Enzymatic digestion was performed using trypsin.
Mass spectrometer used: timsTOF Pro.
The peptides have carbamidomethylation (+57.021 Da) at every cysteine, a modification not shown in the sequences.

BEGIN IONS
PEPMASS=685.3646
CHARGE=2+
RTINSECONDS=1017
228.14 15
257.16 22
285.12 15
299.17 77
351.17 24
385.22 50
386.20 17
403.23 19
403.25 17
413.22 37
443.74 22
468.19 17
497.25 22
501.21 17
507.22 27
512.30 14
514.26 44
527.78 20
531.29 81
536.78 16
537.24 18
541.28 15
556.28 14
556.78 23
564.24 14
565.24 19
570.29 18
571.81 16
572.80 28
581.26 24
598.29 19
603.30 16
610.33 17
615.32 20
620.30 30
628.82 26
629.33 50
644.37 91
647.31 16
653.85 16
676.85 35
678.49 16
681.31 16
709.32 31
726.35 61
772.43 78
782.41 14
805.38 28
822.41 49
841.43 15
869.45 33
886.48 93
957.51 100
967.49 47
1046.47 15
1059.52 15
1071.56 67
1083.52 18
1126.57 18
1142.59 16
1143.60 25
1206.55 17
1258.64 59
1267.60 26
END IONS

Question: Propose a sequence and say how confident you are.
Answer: LNANANQLQQQK - 99%

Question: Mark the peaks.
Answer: 403.23 y3, 531.29 y4, 644.37 y5, 772.43 y6, 886.48 y7, 443.74 y7++, 957.51 y8, 1071.56 y9, 1142.59 y10, 571.81 y10++, 628.82 y11++, 228.14 b2, 299.17 b3, 413.22 b4, 598.29 b6, 726.35 b7, 967.49 b9, 257.16 y2-H2O, 385.22 y3-H2O, 386.20 y3-NH3, 514.26 y4-NH3, 869.45 y7-NH3, 527.78 y9-NH3++, 620.30 y11-NH3++, 581.26 b6-NH3, 709.32 b7-NH3, 822.41 b8-NH3, 676.85 precursor-NH3++

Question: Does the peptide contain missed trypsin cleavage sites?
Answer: None.

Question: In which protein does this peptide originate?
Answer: DNA recombination protein RmuC (Fjoh_0068, A5FNW9), residues 41 to 52.

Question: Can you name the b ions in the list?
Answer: b2, b3, b4, b6, b7 and b9.